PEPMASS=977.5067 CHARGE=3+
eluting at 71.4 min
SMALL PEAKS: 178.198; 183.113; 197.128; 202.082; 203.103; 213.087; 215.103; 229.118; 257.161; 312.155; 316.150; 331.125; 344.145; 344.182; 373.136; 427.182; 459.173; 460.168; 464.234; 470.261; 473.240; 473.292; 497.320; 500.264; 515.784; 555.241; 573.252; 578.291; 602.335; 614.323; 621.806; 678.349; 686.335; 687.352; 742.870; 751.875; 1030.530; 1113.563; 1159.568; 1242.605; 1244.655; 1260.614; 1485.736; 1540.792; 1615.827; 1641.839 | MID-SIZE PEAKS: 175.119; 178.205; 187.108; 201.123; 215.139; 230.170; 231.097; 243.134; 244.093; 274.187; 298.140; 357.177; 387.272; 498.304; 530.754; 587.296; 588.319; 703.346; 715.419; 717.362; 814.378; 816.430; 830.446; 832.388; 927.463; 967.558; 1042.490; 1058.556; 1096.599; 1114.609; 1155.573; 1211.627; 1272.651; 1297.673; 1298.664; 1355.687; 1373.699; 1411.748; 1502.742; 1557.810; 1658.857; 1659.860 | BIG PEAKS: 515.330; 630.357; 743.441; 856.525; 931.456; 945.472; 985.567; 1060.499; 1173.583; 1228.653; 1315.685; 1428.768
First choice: LEDK[+229.1629]DDLDVTELSNEELLDQLVR
Posterior probability: 0.99
Other contenders: n/a
Mods: a TMT 6/10/11-plex tag on K4 | Chemical formula: C122[13C]4H209N30[15N]O48 | Theoretical neutral mass: 2929.4971 Da | Precursor error: +0.4 ppm | Matched intensity: 83% | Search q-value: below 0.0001 | Protein: Lamina-associated polypeptide 2, isoforms alpha/zeta (Tmpo, Q61033) | Location: 103-125 | Taxon: Mus musculus | Neutral mass: 2929.498 Da
Fragment matches: 175.119 (y1) | 183.113 (internal-VT-H2O) | 187.108 (internal-DV-CO) | 201.123 (internal-VT) | 202.082 (internal-SN) | 203.103 (internal-TE-CO) | 213.087 (internal-TE-H2O) | 215.103 (internal-DV) | 215.139 (a2) | 229.118 (internal-DL) | 230.170 (tag ion) | 231.097 (internal-TE) | 243.134 (b2) | 244.093 (internal-NE) | 257.161 (y2-NH3) | 274.187 (y2) | 298.140 (internal-DVT-H2O) | 316.150 (internal-DVT) | 331.125 (internal-SNE) | 344.145 (internal-DDL) | 344.182 (internal-TEL) | 357.177 (internal-LDQ) | 373.136 (internal-NEE) | 387.272 (y3) | 459.173 (internal-DDLD) | 460.168 (internal-SNEE) | 464.234 (b6-H2O++) | 470.261 (internal-LLDQ) | 473.240 (b6++) | 473.292 (internal-DK[+229.1629]) | 497.320 (y4-H2O) | 498.304 (y4-NH3) | 515.330 (y4) | 578.291 (b8-H2O++) | 587.296 (b8++) | 588.319 (internal-DK[+229.1629]D) | 602.335 (internal-EDK[+229.1629]) | 630.357 (y5) | 678.349 (b10-H2O++) | 687.352 (b10++) | 703.346 (internal-DK[+229.1629]DD) | 715.419 (b4) | 717.362 (internal-EDK[+229.1629]D) | 742.870 (b11-H2O++) | 743.441 (y6) | 751.875 (b11++) | 830.446 (b5) | 856.525 (y7) | 927.463 (b6-H2O) | 945.472 (b6) | 967.558 (y8-H2O) | 985.567 (y8) | 1058.556 (b7) | 1096.599 (y9-H2O) | 1114.609 (y9) | 1155.573 (b8-H2O) | 1173.583 (b8) | 1211.627 (y10-NH3) | 1228.653 (y10) | 1244.655 (a9) | 1272.651 (b9) | 1297.673 (y11-H2O) | 1298.664 (y11-NH3) | 1315.685 (y11) | 1355.687 (b10-H2O) | 1373.699 (b10) | 1411.748 (y12-NH3) | 1428.768 (y12) | 1502.742 (b11) | 1540.792 (y13-NH3) | 1557.810 (y13) | 1615.827 (b12) | 1641.839 (y14-NH3) | 1658.857 (y14) | 1659.860 (y14 M+1)

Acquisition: Sample species: Mus musculus. Experimental condition: run type: fraction series; material: liver; genotype: Hlcs floxed; time: 24 h fasted; tmt mix: eGFP-injected control and iCre-injected Hlcs liver knockout; fraction: 21. The protease used was trypsin. Fragmentation by HCD; spectra measured on Orbitrap Fusion Lumos.